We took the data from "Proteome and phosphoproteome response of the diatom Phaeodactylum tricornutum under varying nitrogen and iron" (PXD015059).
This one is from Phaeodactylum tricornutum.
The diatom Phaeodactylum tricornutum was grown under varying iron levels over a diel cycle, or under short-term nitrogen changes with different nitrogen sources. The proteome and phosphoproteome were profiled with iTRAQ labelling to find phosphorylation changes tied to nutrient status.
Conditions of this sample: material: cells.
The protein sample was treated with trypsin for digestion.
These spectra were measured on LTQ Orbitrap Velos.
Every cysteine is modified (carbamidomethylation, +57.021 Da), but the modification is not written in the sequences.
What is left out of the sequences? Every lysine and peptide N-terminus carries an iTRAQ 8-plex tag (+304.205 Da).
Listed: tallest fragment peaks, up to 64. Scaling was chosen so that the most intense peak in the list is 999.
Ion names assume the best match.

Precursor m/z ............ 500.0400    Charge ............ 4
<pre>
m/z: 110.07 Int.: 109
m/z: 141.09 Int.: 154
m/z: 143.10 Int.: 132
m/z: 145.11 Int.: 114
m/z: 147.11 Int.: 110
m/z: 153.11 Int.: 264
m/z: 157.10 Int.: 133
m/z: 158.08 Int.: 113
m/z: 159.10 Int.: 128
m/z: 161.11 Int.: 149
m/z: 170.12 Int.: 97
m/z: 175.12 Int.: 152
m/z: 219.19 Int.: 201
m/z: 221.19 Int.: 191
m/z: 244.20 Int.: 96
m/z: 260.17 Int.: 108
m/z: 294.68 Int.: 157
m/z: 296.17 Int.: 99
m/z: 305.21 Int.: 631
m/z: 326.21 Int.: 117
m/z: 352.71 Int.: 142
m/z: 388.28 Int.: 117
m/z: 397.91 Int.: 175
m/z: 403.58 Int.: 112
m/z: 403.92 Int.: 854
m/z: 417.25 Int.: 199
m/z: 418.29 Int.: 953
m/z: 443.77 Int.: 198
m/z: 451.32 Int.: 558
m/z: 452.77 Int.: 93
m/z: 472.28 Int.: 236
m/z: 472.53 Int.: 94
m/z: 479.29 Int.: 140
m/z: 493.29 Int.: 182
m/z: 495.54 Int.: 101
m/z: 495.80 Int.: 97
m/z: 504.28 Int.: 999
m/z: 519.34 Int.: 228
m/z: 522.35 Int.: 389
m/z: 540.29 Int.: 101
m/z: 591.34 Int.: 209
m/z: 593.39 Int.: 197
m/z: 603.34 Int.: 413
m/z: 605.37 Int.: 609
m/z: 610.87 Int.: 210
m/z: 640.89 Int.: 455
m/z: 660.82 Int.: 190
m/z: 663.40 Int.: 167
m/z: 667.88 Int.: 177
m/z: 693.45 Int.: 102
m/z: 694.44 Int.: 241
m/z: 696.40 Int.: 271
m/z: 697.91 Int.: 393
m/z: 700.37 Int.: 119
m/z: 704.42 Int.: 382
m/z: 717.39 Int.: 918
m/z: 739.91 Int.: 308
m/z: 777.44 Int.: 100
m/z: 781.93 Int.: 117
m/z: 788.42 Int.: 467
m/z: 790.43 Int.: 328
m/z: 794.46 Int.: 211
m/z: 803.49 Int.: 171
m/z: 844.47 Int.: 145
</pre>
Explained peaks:
m/z 175.12: y1
m/z 417.25: y3
m/z 504.28: y4
m/z 603.34: y5
m/z 717.39: y6
m/z 788.42: y7
m/z 610.87: y8^2
m/z 667.88: y9^2
m/z 696.40: y10^2
m/z 739.91: y11^2
m/z 790.43: y12^2
m/z 418.29: b1
m/z 519.34: b2
m/z 663.40: b4
m/z 777.44: b5
m/z 605.37: b6^2
m/z 640.89: b7^2
m/z 697.91: b8^2
m/z 700.37: y6-NH3
m/z 781.93: y12-NH3^2
m/z 495.54: p-H2O^4
m/z 495.80: p-NH3^4
Suggested sequence: ITSGNKANVSIER - 90%
Modified residues: only the fixed ones; Monoisotopic mass: 1996.1527 Da; Mass error: -10.9 ppm; Backbone bonds with an ion: 11 of 12; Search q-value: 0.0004; Protein: Uncharacterized protein (PTTT1_LOCUS4447, A0A8J9WZ33); Species: Phaeodactylum tricornutum; Precursor neutral mass: 1996.131 Da